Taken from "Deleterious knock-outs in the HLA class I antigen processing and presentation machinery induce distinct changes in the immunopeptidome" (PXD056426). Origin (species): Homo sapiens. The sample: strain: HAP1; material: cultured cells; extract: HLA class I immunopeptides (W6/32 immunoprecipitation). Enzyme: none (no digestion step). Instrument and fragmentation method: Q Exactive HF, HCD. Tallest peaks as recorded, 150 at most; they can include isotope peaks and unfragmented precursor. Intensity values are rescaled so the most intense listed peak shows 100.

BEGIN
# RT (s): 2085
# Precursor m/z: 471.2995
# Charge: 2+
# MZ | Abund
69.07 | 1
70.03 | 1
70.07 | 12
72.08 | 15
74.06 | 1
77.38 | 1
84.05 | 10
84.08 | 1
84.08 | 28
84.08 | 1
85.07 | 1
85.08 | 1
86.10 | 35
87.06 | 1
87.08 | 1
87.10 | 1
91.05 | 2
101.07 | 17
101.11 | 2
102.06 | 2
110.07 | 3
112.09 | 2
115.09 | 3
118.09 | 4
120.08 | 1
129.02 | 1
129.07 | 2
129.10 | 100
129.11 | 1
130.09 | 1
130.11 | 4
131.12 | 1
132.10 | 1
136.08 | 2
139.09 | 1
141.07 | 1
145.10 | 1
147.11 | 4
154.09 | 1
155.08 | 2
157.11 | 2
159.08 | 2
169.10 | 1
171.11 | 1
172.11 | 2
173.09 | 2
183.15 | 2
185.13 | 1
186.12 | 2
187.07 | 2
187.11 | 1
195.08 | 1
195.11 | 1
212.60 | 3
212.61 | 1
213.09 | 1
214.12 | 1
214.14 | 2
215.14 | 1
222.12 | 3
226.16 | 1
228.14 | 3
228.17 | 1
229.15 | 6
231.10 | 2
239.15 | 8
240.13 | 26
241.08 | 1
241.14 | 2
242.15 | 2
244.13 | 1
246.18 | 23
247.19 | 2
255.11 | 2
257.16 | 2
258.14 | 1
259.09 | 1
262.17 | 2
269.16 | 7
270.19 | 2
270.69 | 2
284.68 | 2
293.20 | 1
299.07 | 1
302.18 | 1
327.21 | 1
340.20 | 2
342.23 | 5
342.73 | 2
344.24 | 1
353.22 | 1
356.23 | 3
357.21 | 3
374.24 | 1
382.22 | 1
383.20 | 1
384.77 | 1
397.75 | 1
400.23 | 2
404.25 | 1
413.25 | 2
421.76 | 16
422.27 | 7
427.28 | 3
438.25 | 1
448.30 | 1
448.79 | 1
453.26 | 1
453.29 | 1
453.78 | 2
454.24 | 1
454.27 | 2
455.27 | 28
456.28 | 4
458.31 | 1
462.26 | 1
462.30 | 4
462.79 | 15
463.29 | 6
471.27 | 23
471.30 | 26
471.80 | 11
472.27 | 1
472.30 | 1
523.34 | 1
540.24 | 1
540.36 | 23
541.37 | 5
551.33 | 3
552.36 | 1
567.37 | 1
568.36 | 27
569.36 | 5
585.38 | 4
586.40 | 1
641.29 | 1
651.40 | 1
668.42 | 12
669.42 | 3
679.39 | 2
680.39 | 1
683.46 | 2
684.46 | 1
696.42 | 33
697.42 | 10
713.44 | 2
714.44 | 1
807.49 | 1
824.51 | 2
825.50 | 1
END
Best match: RLGQIQKV
Reliability: secure
Modifications: none
Formula: C41H76N14O11
Theoretical neutral mass: 940.5818 Da
Precursor error: +2.8 ppm
Bond coverage: 6 of 7
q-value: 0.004
Protein: DNA replication ATP-dependent helicase/nuclease DNA2 (DNA2, P51530)
Residues: 698-705
Observed mass: 940.584 Da
Residues the ladder does not order: R1-L2
Fragment assignments: 118.09 is y1; 246.18 is y2; 374.24 is y3; 270.19 is b2; 327.21 is b3; 455.27 is b4; 228.14 is b4^2; 568.36 is b5; 284.68 is b5^2; 696.42 is b6; 824.51 is b7; 228.17 is y2-H2O; 229.15 is y2-NH3; 356.23 is y3-H2O; 357.21 is y3-NH3; 438.25 is b4-NH3; 551.33 is b5-NH3; 679.39 is b6-NH3; 340.20 is b6-NH3^2; 807.49 is b7-NH3; 404.25 is b7-NH3^2; 129.11 is a1; 427.28 is a4; 540.36 is a5; 668.42 is a6; 462.30 is parent-H2O^2; 462.79 is parent-NH3^2; 471.30 is parent^2; 72.08 is Imm-V; 84.05 is Imm-Q-NH3; 84.08 is Imm-K-NH3; 86.10 is Imm-L/I; 101.07 is Imm-Q; 101.11 is Imm-K; 112.09 is Imm-R-NH3; 85.08 is Imm-K-NH3+i; 87.10 is Imm-L/I+i; 247.19 is y2+i; 456.28 is b4+i; 463.29 is parent-NH3^2+i; 471.80 is parent^2+i; 472.30 is parent^2+2i; 541.37 is a5+i; 569.36 is b5+i; 669.42 is a6+i; 680.39 is b6-NH3+i; 697.42 is b6+i